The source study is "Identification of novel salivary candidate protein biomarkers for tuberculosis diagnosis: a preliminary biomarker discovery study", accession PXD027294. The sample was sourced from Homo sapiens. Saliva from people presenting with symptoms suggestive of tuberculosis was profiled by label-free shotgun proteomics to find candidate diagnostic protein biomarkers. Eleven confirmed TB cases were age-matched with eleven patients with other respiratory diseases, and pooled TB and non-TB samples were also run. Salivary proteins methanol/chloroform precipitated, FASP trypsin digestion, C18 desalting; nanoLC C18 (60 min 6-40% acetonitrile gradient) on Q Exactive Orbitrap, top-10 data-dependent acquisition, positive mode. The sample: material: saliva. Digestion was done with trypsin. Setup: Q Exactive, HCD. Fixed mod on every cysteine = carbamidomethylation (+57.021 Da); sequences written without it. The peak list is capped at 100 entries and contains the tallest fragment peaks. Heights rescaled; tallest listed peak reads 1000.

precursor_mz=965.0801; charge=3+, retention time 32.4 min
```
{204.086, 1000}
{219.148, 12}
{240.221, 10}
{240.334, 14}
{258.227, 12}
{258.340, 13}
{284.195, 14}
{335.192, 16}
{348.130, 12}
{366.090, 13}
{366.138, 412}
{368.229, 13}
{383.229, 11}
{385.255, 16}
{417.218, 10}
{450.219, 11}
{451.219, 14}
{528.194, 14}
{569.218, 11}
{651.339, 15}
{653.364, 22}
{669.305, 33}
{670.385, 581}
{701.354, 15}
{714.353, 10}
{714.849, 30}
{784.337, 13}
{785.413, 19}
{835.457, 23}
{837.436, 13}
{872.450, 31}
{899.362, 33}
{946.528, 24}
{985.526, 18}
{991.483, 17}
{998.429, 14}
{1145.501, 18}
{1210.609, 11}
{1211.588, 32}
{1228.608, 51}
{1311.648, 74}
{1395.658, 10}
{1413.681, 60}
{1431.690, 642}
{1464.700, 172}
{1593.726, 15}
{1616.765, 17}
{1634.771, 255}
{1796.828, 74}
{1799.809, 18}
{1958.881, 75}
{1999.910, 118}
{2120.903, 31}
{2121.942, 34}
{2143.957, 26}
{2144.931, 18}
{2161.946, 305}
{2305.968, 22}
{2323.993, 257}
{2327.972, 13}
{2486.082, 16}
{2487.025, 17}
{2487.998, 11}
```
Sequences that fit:
1. EN[+1663.6082]ISDPTSPLR selected as M+1 - 90%
Matched intensity: 65%
Source protein: Immunoglobulin J chain (JCHAIN, P01591)
Ions assigned: y(3) = 385.26, y(6) = 670.39, y(7) = 785.41, y(8) = 872.45, y(9) = 985.53, y(3)-NH3 = 368.23, y(6)-NH3 = 653.36, HexNAc oxonium = 204.09, HexHexNAc oxonium = 366.14, Hex2HexNAc oxonium = 528.19, Y0 = 1228.61, Y1 = 1431.69, Y2 = 1634.77, Y3 = 1796.83, Y4 = 1958.88